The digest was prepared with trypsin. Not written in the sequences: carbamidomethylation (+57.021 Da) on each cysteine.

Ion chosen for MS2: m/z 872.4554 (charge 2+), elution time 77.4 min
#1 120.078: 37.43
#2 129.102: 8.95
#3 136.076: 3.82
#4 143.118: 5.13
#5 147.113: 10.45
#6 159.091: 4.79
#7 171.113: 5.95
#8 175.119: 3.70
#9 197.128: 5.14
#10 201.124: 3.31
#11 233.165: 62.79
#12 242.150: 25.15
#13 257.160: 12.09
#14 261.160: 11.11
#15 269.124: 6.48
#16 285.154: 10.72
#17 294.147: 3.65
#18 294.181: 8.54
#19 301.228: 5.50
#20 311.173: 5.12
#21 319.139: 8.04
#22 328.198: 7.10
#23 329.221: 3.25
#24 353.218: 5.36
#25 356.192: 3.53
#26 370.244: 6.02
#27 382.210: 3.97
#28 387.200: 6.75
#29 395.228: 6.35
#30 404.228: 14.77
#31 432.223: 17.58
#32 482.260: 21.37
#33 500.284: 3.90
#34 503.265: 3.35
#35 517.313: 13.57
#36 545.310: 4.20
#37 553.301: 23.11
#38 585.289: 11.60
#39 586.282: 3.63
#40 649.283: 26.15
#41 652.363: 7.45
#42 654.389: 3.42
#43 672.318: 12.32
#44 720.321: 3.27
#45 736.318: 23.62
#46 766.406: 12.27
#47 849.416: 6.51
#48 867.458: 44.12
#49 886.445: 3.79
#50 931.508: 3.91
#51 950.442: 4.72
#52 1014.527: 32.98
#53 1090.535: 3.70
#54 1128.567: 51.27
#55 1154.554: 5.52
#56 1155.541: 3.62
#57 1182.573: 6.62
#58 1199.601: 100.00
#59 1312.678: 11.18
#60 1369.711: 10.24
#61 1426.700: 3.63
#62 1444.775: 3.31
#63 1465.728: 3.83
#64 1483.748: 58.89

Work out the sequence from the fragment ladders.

The 2+ precursor ion, m/z 872.4554, has neutral mass 1742.896 Da.

y series, reading in from the C-terminus, initial value water plus a proton (19.018):
y1 147.113: +128.095 = K
y2 294.181: +147.068 = F
y3 395.228: +101.047 = T
y4 482.260: +87.032 = S
y5 553.301: +71.041 = A
y6 652.363: +99.062 = V
y7 766.406: +114.043 = N
y8 867.458: +101.052 = T
y9 1014.527: +147.069 = F
y10 1128.567: +114.040 = N
y11 1199.601: +71.034 = A
y12 1312.678: +113.077 = L/I
y13 1369.711: +57.033 = G
y 1483.748: +114.037 = a gap consistent with N, or G + G
From the last y ion up to MH+: 260.16 = a mass that would fit F + L/I

Stepping through the b ions from the N-terminus, beginning from a proton (1.007):
b2 261.160: +260.153 = a mass that would fit F + L/I
b 432.223: +171.063 = a mass that would fit G + N
b 545.310: +113.087 = L/I

Reading, N- to C-terminus: {260.153}{114.037}GLANFTNVASTFK (unresolved stretches are given as masses). L is written for L/I.

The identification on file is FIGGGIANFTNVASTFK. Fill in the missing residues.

260.153: FI, 260.152 by calculation
114.037: GG, 114.043 by calculation
Its calculated mass is 1742.899 Da, and the precursor gives 1742.896.

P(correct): 99%
Explained peaks: 1199.601 y11, 233.165 a2, 1483.748 y15, 1128.567 y10, 867.458 y8, 1014.527 y9, 242.150 int GIA, 553.301 y5, 482.260 y4, 432.223 b5, 404.228 a5, 517.313 a6, 766.406 y7, 1312.678 y12, 261.160 b2, 285.154 int NVA, 147.113 y1, 1369.711 y13, 129.102 y1-18, 294.181 y2, 652.363 y6, 1182.573 y11-17, 395.228 y3, 171.113 int IG, 143.118 int IG-28, 545.310 b6, 1465.728 y15-18, 356.192 int GIAN